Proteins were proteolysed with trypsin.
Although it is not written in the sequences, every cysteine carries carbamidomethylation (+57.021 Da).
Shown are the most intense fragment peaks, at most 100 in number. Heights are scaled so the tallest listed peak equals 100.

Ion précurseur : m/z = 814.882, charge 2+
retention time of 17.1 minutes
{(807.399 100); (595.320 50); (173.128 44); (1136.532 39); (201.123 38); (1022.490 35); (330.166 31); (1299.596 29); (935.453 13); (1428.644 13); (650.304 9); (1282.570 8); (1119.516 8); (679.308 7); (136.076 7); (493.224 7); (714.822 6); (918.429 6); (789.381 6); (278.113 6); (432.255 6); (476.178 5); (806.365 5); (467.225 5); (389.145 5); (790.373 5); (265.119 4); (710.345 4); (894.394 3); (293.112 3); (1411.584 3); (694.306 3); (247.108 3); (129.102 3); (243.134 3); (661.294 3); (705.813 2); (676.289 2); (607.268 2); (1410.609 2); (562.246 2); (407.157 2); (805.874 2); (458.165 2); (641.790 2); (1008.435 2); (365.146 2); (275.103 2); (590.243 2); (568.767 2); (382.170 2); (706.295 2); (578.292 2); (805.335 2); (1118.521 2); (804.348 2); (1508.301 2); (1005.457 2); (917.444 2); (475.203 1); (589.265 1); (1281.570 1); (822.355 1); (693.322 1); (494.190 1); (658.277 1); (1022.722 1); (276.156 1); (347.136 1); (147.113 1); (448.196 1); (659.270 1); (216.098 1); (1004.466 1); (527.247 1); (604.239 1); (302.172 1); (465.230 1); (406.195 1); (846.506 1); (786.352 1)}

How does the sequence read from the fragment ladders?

The precursor appears at m/z 814.882 with charge 2+; its neutral mass is 1627.749 Da.

y series | from C-terminus | start H2O + H+ (19.018):
y1 147.113: +128.095 = K
y2 276.156: +129.043 = E
y3 432.255: +156.099 = R
y4 595.320: +163.065 = Y
y5 710.345: +115.025 = D
y6 807.399: +97.054 = P
y7 935.453: +128.054 = Q
y8 1022.490: +87.037 = S
y9 1136.532: +114.042 = N
y10 1299.596: +163.064 = Y
y11 1428.644: +129.048 = E
From the end of the y ladder to the whole peptide (MH+): 200.11 = tentatively L/I + S, or T + V, order unknown

The b ions, taken from the N-terminus, build up from a proton (1.007):
b2 201.123: +200.116 = tentatively L/I + S, or T + V, order unknown
b3 330.166: +129.043 = E
b4 493.224: +163.058 = Y
b5 607.268: +114.044 = N
b6 694.306: +87.038 = S
b7 822.355: +128.049 = Q

So far the sequence reads [200.116 Da]EYNSQPDYREK, with masses in place of the unread parts.

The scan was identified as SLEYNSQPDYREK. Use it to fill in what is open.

The gap of 200.116 is SL, calculated 200.116.
The whole peptide comes to 1627.748 Da, against 1627.749 measured.

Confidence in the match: secure, 99%
Assignments: 147.113 = y1, 276.156 = y2, 432.255 = y3, 595.320 = y4, 710.345 = y5, 807.399 = y6, 935.453 = y7, 1022.490 = y8, 1136.532 = y9, 568.767 = y9^2, 1299.596 = y10, 650.304 = y10^2, 1428.644 = y11, 714.822 = y11^2, 201.123 = b2, 330.166 = b3, 493.224 = b4, 607.268 = b5, 694.306 = b6, 822.355 = b7, 129.102 = y1-H2O, 578.292 = y4-NH3, 693.322 = y5-NH3, 789.381 = y6-H2O, 790.373 = y6-NH3, 917.444 = y7-H2O, 918.429 = y7-NH3, 1005.457 = y8-NH3, 1118.521 = y9-H2O, 1119.516 = y9-NH3, 1282.570 = y10-NH3, 641.790 = y10-NH3^2, 705.813 = y11-H2O^2, 589.265 = b5-H2O, 590.243 = b5-NH3, 676.289 = b6-H2O, 804.348 = b7-H2O, 805.335 = b7-NH3, 173.128 = a2, 302.172 = a3, 805.874 = prec-H2O^2, 806.365 = prec-NH3^2, 216.098 = internal SQ, 243.134 = internal LE, 265.119 = internal EY-CO, 275.103 = internal EY-H2O, 278.113 = internal YN, 293.112 = internal EY, 347.136 = internal YNS-H2O, 365.146 = internal YNS, 389.145 = internal EYN-H2O, 406.195 = internal LEY, 407.157 = internal EYN, 494.190 = internal EYNS, 661.294 = internal PDYRE, 136.076 = imm Y